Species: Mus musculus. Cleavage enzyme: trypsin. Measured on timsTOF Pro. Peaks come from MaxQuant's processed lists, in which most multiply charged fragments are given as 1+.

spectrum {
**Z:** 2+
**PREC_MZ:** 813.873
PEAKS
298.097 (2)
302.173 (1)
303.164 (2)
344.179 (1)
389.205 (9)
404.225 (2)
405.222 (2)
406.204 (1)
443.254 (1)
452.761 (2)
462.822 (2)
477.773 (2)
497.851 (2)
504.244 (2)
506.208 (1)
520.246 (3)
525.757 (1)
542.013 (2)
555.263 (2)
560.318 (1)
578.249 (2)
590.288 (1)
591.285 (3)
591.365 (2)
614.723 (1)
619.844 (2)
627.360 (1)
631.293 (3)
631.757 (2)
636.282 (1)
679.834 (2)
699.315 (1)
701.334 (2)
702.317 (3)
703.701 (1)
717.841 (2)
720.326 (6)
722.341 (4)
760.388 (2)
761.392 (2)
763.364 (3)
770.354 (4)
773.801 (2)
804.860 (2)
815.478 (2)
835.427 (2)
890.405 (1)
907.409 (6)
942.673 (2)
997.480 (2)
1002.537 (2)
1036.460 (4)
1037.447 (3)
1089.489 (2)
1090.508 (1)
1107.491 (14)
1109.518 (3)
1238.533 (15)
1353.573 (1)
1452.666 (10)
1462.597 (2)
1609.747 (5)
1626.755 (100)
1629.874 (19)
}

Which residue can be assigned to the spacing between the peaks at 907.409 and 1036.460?
It works out to 129.051, which fits glutamate (E) (residue mass 129.043).

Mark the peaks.
389.205 -> b3, 520.246 -> b4, 590.288 -> y4, 591.285 -> b5, 701.334 -> y5-H2O, 702.317 -> b6-H2O, 717.841 -> y11-H2O²⁺, 720.326 -> b6, 770.354 -> y12²⁺, 804.860 -> prec-H2O²⁺, 890.405 -> b8-H2O, 907.409 -> y7, 1036.460 -> y8, 1037.447 -> b9, 1089.489 -> y9-H2O, 1107.491 -> y9, 1238.533 -> y10, 1452.666 -> y11, 1462.597 -> b12-H2O

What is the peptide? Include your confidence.
SSK(+86.04)MAESTEWQEK
Confidence: 0.90